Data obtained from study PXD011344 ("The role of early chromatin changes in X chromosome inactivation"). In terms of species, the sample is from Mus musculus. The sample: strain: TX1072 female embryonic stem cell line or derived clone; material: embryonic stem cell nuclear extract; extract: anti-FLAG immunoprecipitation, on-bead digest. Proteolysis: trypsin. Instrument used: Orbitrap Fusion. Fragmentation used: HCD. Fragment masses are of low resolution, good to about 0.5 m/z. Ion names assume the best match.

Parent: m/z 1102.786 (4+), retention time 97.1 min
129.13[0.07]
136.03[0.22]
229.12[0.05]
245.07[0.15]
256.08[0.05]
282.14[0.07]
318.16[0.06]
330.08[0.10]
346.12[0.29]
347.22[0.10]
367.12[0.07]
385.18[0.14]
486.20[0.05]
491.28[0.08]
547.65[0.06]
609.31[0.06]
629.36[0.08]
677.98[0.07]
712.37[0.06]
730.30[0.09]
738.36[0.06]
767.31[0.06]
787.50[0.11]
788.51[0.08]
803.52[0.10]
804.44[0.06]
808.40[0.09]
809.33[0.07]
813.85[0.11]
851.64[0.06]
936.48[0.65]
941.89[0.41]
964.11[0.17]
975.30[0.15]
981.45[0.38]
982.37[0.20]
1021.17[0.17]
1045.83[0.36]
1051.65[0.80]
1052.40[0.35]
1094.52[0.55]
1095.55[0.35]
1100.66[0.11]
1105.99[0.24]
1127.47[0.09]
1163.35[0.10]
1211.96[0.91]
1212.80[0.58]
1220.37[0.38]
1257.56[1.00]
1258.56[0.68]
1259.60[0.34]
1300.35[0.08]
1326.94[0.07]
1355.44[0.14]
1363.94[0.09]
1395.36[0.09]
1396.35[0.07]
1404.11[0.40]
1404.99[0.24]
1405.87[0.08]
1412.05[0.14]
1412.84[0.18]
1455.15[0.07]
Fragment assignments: 136.03 [Imm-Y]; 346.12 [y6++]; 491.28 [b8++]; 547.65 [b9++]; 609.31 [b5+]; 629.36 [b10++]; 677.98 [b11++]; 787.50 [y7+]; 808.40 [y22+++]; 936.48 [y26+++]; 981.45 [b8+]; 982.37 [b8+ iso1]; 1051.65 [y29+++]; 1094.52 [b9+]; 1095.55 [b9+ iso1]; 1105.99 [y30+++]; 1127.47 [y20++]; 1163.35 [y21++]; 1211.96 [y22++]; 1257.56 [b10+]; 1258.56 [b10+ iso1]; 1326.94 [y24++]; 1355.44 [y25++]; 1404.11 [y26++]
Proposed sequence: RSDSYQEDIYPM[+15.9949]TPGTEPALTPDEWLGGINRDPVLMSLK [likely, 65%]; or RSDSYQEDIYPMTPGTEPALTPDEWLGGINRDPVLM[+15.9949]SLK [unlikely, 20%]
Protein's organism: Mus musculus